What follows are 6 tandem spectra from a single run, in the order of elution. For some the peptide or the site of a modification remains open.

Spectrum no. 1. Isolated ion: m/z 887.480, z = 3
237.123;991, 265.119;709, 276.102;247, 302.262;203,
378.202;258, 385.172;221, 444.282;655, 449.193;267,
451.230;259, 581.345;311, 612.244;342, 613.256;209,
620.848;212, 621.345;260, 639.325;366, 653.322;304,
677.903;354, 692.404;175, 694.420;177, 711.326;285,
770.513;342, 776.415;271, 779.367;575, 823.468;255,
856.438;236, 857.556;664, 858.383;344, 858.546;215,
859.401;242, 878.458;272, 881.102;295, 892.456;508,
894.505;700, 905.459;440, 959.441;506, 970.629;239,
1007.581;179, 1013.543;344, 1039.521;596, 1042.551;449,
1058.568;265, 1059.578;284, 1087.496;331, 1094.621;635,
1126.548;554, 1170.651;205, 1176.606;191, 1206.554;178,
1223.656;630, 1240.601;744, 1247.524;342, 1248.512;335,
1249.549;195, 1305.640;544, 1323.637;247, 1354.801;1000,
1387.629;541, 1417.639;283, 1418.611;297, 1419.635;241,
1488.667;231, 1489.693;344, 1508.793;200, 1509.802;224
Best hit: YEKDADKLDQVPSEALSGLVALGLK selected as M+1 (confidence 90%)
PTMs: none
Formula: C118H195N29O40
Fragment matches:
237.123;991 n/a, 265.119;709 a(2), 276.102;247 n/a, 302.262;203 n/a,
378.202;258 n/a, 385.172;221 n/a, 444.282;655 n/a, 449.193;267 n/a,
451.230;259 n/a, 581.345;311 n/a, 612.244;342 n/a, 613.256;209 n/a,
620.848;212 n/a, 621.345;260 n/a, 639.325;366 n/a, 653.322;304 b(11)^2,
677.903;354 y(14)^2, 692.404;175 n/a, 694.420;177 n/a, 711.326;285 n/a,
770.513;342 y(8), 776.415;271 n/a, 779.367;575 n/a, 823.468;255 n/a,
856.438;236 n/a, 857.556;664 y(9), 858.383;344 n/a, 858.546;215 n/a,
859.401;242 n/a, 878.458;272 n/a, 881.102;295 n/a, 892.456;508 n/a,
894.505;700 n/a, 905.459;440 n/a, 959.441;506 n/a, 970.629;239 y(10),
1007.581;179 n/a, 1013.543;344 n/a, 1039.521;596 n/a, 1042.551;449 n/a,
1058.568;265 n/a, 1059.578;284 n/a, 1087.496;331 n/a, 1094.621;635 n/a,
1126.548;554 n/a, 1170.651;205 n/a, 1176.606;191 n/a, 1206.554;178 b(10),
1223.656;630 n/a, 1240.601;744 n/a, 1247.524;342 n/a, 1248.512;335 n/a,
1249.549;195 n/a, 1305.640;544 b(11), 1323.637;247 n/a, 1354.801;1000 y(14),
1387.629;541 n/a, 1417.639;283 n/a, 1418.611;297 n/a, 1419.635;241 n/a,
1488.667;231 n/a, 1489.693;344 b(13), 1508.793;200 n/a, 1509.802;224 n/a

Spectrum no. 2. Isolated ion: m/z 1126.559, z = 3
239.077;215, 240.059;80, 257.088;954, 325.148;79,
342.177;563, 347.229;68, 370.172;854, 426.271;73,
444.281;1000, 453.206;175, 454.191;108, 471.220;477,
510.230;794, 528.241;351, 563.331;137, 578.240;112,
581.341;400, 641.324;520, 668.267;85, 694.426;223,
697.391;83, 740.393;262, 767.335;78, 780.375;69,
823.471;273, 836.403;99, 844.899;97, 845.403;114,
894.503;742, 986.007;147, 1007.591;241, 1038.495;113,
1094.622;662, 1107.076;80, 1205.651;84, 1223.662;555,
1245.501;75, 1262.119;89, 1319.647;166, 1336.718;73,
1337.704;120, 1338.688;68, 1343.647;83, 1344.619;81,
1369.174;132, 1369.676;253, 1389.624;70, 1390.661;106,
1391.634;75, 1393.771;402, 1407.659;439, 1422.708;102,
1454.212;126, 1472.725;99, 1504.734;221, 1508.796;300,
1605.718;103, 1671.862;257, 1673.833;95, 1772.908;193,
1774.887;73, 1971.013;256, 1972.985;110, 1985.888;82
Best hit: [+27.9949]-NNITGLVDYM[+15.9949]KNPTTYDGLESIAEIHPSIK (confidence 90%)
PTMs: formylation on the N-terminus and oxidation on M10
Formula: C148H233N37O51S
Fragment matches:
239.077;215 b(2)-H2O, 240.059;80 b(2)-NH3, 257.088;954 b(2), 325.148;79 n/a,
342.177;563 a(3), 347.229;68 y(3), 370.172;854 b(3), 426.271;73 y(4)-H2O,
444.281;1000 y(4), 453.206;175 b(4)-H2O, 454.191;108 b(4)-NH3, 471.220;477 b(4),
510.230;794 b(5)-H2O, 528.241;351 b(5), 563.331;137 y(5)-H2O, 578.240;112 n/a,
581.341;400 y(5), 641.324;520 b(6), 668.267;85 n/a, 694.426;223 y(6),
697.391;83 y(13)^2, 740.393;262 b(7), 767.335;78 n/a, 780.375;69 n/a,
823.471;273 y(7), 836.403;99 n/a, 844.899;97 b(15)-H2O^2, 845.403;114 b(15)-H2O^2+i,
894.503;742 y(8), 986.007;147 y(18)^2, 1007.591;241 y(9), 1038.495;113 n/a,
1094.622;662 y(10), 1107.076;80 y(20)^2, 1205.651;84 y(11)-H2O, 1223.662;555 y(11),
1245.501;75 n/a, 1262.119;89 y(22)^2, 1319.647;166 y(23)^2, 1336.718;73 n/a,
1337.704;120 n/a, 1338.688;68 n/a, 1343.647;83 n/a, 1344.619;81 n/a,
1369.174;132 y(24)^2, 1369.676;253 y(24)^2+i, 1389.624;70 n/a, 1390.661;106 b(25)-NH3^2,
1391.634;75 n/a, 1393.771;402 y(13), 1407.659;439 b(12), 1422.708;102 n/a,
1454.212;126 n/a, 1472.725;99 n/a, 1504.734;221 n/a, 1508.796;300 y(14),
1605.718;103 n/a, 1671.862;257 y(15), 1673.833;95 n/a, 1772.908;193 y(16),
1774.887;73 n/a, 1971.013;256 y(18), 1972.985;110 n/a, 1985.888;82 n/a

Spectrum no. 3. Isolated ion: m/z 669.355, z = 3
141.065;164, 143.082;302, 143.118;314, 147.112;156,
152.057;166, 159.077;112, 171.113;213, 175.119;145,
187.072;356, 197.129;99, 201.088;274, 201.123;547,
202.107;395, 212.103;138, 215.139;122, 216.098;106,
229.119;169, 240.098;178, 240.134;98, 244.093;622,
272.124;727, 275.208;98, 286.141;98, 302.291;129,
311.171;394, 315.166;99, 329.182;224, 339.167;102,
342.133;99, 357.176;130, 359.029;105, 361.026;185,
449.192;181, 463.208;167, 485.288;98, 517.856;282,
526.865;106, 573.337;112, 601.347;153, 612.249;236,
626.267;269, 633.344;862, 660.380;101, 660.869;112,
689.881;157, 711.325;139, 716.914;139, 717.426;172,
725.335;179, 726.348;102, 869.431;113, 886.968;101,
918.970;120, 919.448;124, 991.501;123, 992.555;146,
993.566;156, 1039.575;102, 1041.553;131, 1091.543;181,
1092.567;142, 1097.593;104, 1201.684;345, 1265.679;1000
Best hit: AN[+0.9840]GLAAEIPEDLYM[+15.9949]LIKK (confidence 90%)
PTMs: deamidation on N2 and oxidation on M14
Formula: C90H148N20O29S
Fragment matches:
141.065;164 n/a, 143.082;302 n/a, 143.118;314 n/a, 147.112;156 y(1),
152.057;166 n/a, 159.077;112 a(2), 171.113;213 n/a, 175.119;145 n/a,
187.072;356 b(2), 197.129;99 n/a, 201.088;274 n/a, 201.123;547 n/a,
202.107;395 n/a, 212.103;138 n/a, 215.139;122 n/a, 216.098;106 a(3),
229.119;169 n/a, 240.098;178 n/a, 240.134;98 n/a, 244.093;622 b(3),
272.124;727 int AAE, 275.208;98 y(2), 286.141;98 int N[+0.9840]GL, 302.291;129 n/a,
311.171;394 n/a, 315.166;99 n/a, 329.182;224 a(4), 339.167;102 b(4)-H2O,
342.133;99 n/a, 357.176;130 b(4), 359.029;105 n/a, 361.026;185 n/a,
449.192;181 n/a, 463.208;167 n/a, 485.288;98 n/a, 517.856;282 n/a,
526.865;106 n/a, 573.337;112 n/a, 601.347;153 y(10)-CH4SO^2, 612.249;236 n/a,
626.267;269 n/a, 633.344;862 y(10)^2, 660.380;101 n/a, 660.869;112 n/a,
689.881;157 y(11)^2, 711.325;139 n/a, 716.914;139 n/a, 717.426;172 n/a,
725.335;179 n/a, 726.348;102 n/a, 869.431;113 n/a, 886.968;101 n/a,
918.970;120 n/a, 919.448;124 n/a, 991.501;123 n/a, 992.555;146 n/a,
993.566;156 n/a, 1039.575;102 y(8), 1041.553;131 n/a, 1091.543;181 n/a,
1092.567;142 n/a, 1097.593;104 n/a, 1201.684;345 y(10)-CH4SO, 1265.679;1000 y(10)

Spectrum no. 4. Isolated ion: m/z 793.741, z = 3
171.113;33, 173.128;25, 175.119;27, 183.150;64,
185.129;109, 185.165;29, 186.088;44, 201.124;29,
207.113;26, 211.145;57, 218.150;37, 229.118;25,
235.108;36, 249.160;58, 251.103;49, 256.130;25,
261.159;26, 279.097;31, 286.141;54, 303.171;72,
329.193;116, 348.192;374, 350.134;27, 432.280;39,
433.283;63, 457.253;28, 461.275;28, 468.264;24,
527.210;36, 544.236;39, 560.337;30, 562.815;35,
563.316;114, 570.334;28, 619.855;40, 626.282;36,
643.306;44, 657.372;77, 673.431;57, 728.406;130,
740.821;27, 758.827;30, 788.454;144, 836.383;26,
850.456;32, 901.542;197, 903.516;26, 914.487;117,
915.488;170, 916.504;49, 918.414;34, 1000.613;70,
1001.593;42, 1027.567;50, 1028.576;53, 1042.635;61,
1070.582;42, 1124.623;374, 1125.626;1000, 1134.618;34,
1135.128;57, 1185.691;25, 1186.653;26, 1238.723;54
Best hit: SN[+0.9840]NNIVTSSFEGQVIDIQTLAK (confidence 45%); or SNN[+0.9840]NIVTSSFEGQVIDIQTLAK (confidence 35%); or SNNN[+0.9840]IVTSSFEGQVIDIQTLAK (confidence 20%)
Same sequence; the site is what is uncertain.
Fragment matches under the best match:
171.113;33 n/a, 173.128;25 n/a, 175.119;27 n/a, 183.150;64 n/a,
185.129;109 n/a, 185.165;29 n/a, 186.088;44 n/a, 201.124;29 y(2)-NH3,
207.113;26 n/a, 211.145;57 n/a, 218.150;37 y(2), 229.118;25 n/a,
235.108;36 n/a, 249.160;58 n/a, 251.103;49 n/a, 256.130;25 n/a,
261.159;26 n/a, 279.097;31 n/a, 286.141;54 n/a, 303.171;72 n/a,
329.193;116 n/a, 348.192;374 n/a, 350.134;27 n/a, 432.280;39 y(4),
433.283;63 n/a, 457.253;28 n/a, 461.275;28 n/a, 468.264;24 n/a,
527.210;36 b(5)-NH3, 544.236;39 b(5), 560.337;30 y(5), 562.815;35 n/a,
563.316;114 n/a, 570.334;28 n/a, 619.855;40 n/a, 626.282;36 b(6)-NH3,
643.306;44 b(6), 657.372;77 n/a, 673.431;57 y(6), 728.406;130 n/a,
740.821;27 n/a, 758.827;30 n/a, 788.454;144 y(7), 836.383;26 n/a,
850.456;32 n/a, 901.542;197 y(8), 903.516;26 n/a, 914.487;117 n/a,
915.488;170 n/a, 916.504;49 n/a, 918.414;34 b(9), 1000.613;70 y(9),
1001.593;42 n/a, 1027.567;50 n/a, 1028.576;53 n/a, 1042.635;61 n/a,
1070.582;42 n/a, 1124.623;374 n/a, 1125.626;1000 n/a, 1134.618;34 n/a,
1135.128;57 n/a, 1185.691;25 y(11), 1186.653;26 n/a, 1238.723;54 n/a

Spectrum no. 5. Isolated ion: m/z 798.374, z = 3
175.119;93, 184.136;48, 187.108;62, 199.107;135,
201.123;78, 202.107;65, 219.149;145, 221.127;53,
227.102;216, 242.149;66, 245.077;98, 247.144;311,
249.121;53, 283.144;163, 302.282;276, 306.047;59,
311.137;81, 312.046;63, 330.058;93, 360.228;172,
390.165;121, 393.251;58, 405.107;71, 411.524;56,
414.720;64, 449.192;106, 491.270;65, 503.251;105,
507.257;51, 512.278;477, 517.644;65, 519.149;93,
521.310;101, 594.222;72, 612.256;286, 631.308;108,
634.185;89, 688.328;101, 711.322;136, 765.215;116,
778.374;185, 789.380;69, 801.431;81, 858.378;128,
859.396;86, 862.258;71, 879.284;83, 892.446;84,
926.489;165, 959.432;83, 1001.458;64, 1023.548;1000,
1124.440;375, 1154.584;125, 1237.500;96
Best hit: VFIMDNC[+57.0215]EDLMPEYLQFVK selected as M+2 (confidence 98%)
PTMs: carbamidomethylation on C7
Formula: C108H163N23O32S3
Fragment matches:
175.119;93 n/a, 184.136;48 n/a, 187.108;62 n/a, 199.107;135 int PE-CO,
201.123;78 n/a, 202.107;65 n/a, 219.149;145 a(2), 221.127;53 n/a,
227.102;216 int PE, 242.149;66 int LQ, 245.077;98 int ED, 247.144;311 b(2),
249.121;53 n/a, 283.144;163 n/a, 302.282;276 n/a, 306.047;59 n/a,
311.137;81 n/a, 312.046;63 n/a, 330.058;93 n/a, 360.228;172 b(3),
390.165;121 int PEY, 393.251;58 y(3), 405.107;71 int C[+57.0215]ED, 411.524;56 n/a,
414.720;64 n/a, 449.192;106 n/a, 491.270;65 b(4), 503.251;105 int PEYL,
507.257;51 n/a, 512.278;477 y(8)^2, 517.644;65 n/a, 519.149;93 int DNC[+57.0215]E,
521.310;101 y(4), 594.222;72 n/a, 612.256;286 n/a, 631.308;108 int PEYLQ,
634.185;89 n/a, 688.328;101 n/a, 711.322;136 n/a, 765.215;116 n/a,
778.374;185 int PEYLQF, 789.380;69 n/a, 801.431;81 n/a, 858.378;128 n/a,
859.396;86 n/a, 862.258;71 n/a, 879.284;83 n/a, 892.446;84 n/a,
926.489;165 y(7), 959.432;83 n/a, 1001.458;64 n/a, 1023.548;1000 y(8),
1124.440;375 b(9), 1154.584;125 y(9), 1237.500;96 b(10)

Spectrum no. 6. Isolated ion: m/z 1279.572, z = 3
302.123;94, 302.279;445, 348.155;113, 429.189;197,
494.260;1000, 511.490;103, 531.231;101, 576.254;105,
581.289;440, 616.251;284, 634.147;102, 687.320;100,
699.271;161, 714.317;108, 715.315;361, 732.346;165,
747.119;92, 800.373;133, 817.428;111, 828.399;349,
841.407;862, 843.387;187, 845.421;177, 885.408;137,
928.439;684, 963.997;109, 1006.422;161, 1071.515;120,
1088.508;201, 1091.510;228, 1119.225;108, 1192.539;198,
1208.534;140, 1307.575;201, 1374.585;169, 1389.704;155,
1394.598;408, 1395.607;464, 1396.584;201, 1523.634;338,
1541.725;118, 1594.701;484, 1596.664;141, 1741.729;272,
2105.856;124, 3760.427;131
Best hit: QNWFGVIGADPELGGGMSNYFAESDTYSPYSPYSK selected as M+2 (confidence 98%)
PTMs: none
Formula: C174H240N40O57S
Fragment matches:
302.123;94 n/a, 302.279;445 n/a, 348.155;113 int FAE, 429.189;197 b(3),
494.260;1000 y(4), 511.490;103 n/a, 531.231;101 n/a, 576.254;105 b(4),
581.289;440 y(5), 616.251;284 b(5)-NH3, 634.147;102 n/a, 687.320;100 n/a,
699.271;161 n/a, 714.317;108 n/a, 715.315;361 b(6)-NH3, 732.346;165 b(6),
747.119;92 n/a, 800.373;133 n/a, 817.428;111 a(7), 828.399;349 b(7)-NH3,
841.407;862 y(7), 843.387;187 n/a, 845.421;177 b(7), 885.408;137 b(8)-NH3,
928.439;684 y(8), 963.997;109 n/a, 1006.422;161 n/a, 1071.515;120 n/a,
1088.508;201 b(10), 1091.510;228 y(9), 1119.225;108 n/a, 1192.539;198 y(10),
1208.534;140 n/a, 1307.575;201 y(11), 1374.585;169 n/a, 1389.704;155 n/a,
1394.598;408 y(12), 1395.607;464 y(12)+i, 1396.584;201 n/a, 1523.634;338 y(13),
1541.725;118 b(15), 1594.701;484 y(14), 1596.664;141 n/a, 1741.729;272 y(15),
2105.856;124 y(18), 3760.427;131 n/a

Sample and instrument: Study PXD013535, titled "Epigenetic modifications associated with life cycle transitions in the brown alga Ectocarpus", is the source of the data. Source organism: Ectocarpus siliculosus. Conditions of this sample: strain: Ec32; material: histones from isolated nuclei; extract: acid-extracted histones, SDS-PAGE gel band, protease digest. Proteins were cut into peptides with trypsin. The peptide ions were fragmented by HCD; the mass spectrometer was Q Exactive HF-X.